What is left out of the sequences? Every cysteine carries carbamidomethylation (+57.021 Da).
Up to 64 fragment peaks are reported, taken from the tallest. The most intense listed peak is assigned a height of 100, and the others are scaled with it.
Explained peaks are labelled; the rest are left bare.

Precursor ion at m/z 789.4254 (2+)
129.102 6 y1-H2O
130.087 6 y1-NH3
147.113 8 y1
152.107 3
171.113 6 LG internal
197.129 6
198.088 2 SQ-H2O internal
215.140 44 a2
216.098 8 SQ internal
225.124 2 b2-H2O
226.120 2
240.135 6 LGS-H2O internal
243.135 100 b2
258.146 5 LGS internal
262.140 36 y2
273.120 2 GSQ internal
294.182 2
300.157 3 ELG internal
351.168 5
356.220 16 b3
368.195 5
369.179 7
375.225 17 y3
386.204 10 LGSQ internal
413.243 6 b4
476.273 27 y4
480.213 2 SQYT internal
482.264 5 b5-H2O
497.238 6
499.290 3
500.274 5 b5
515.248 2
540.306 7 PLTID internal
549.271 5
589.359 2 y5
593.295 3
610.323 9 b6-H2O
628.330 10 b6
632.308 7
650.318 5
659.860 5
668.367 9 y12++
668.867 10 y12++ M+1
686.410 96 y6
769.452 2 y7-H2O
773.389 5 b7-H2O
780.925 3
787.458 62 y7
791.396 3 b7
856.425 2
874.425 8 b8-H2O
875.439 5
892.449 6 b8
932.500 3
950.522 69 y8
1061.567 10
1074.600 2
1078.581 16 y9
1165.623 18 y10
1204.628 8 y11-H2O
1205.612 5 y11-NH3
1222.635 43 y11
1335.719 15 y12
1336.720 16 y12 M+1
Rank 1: LELGSQYTPLTIDK
Chance of being right: 0.99
PTMs: none
Molecular formula: C71H116N16O24
Monoisotopic mass: 1576.8348 Da
Backbone bonds with an ion: 12 of 13
Taxon: Homo sapiens
Precursor neutral mass: 1576.836 Da

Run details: The sample analysed here came from Homo sapiens. Fragmentation technique: HCD.